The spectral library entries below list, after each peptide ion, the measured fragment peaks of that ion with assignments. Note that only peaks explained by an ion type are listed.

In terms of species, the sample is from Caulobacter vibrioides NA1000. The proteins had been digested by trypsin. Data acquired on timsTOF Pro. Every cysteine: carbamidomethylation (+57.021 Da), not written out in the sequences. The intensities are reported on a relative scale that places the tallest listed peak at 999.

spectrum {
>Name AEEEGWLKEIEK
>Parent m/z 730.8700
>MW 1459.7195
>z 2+
   Ion m/z  Rel. Int. Annotation
   330.128         18         b3
   371.231         12     y3-H2O
   373.153         14 internal-EGW
   459.178         15         b4
   566.305         14       y9^2
   593.292         12      b10^2
   646.376         56         y5
   695.343         34      y11^2
   702.283         11         b6
   759.461         26         y6
  1002.556         39         y8
  1131.597         21         y9
  1260.650        101        y10
  1460.725        999  precursor
}
How sure: firm, 99%

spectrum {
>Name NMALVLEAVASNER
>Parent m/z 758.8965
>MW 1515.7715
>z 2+
   Ion m/z  Rel. Int. Annotation
   213.158         44 internal-LV
   246.089         88         b2
   299.115         44     b3-H2O
   300.098         67     b3-NH3
   314.168         45 internal-LEA
   317.123        603         b3
   402.218         62         a4
   413.185        137     b4-NH3
   418.202         58         y3
   430.212        451         b4
   505.237        631         y4
   529.279        513         b5
   576.273        477         y5
   614.372         40         a6
   642.364        106         b6
   675.343        410         y6
   746.379        268         y7
   857.418         41     y8-H2O
   875.423        829         y8
   941.510         76         b9
   988.501        999         y9
  1087.572        375        y10
  1200.651        242        y11
  1271.693         56        y12
}
How sure: firm, 99%

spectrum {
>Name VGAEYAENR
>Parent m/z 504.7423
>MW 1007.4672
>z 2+
   Ion m/z  Rel. Int. Annotation
   228.132         35         b3
   289.162        102         y2
   357.178         53         b4
   382.658         23   y6-NH3^2
   418.200        142         y3
   489.242        502         y4
   635.273         39     y5-NH3
   652.307        999         y5
   763.343         39     y6-H2O
   781.344        402         y6
   852.384        256         y7
   892.391         68     y8-NH3
   909.410        893         y8
}
How sure: firm, 99%

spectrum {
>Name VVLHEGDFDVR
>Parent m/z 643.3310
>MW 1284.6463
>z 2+
   Ion m/z  Rel. Int. Annotation
   199.142         80         b2
   257.164        126     y2-NH3
   274.186        739         y2
   439.155         51 internal-HEGD
   544.262        769       y9^2
   578.324        107         b5
   593.790         66      y10^2
   651.318         49         y5
   708.328        354         y6
   819.352         47     y7-H2O
   837.369        637         y7
   974.434        999         y8
  1012.473        206         b9
  1087.507        183         y9
}
How sure: firm, 99%

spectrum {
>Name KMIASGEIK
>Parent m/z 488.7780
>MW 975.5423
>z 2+
   Ion m/z  Rel. Int. Annotation
   355.214        142     b3-H2O
   371.226        244     y3-H2O
   387.185         97 internal-SGEI
   403.203         97 internal-MIAS
   479.773         58 precursor-H2O^2
   533.286        412         y5
   604.330        796         y6
   717.359        559         b7
   717.417        999         y7
   848.452        686         y8
}
How sure: firm, 99%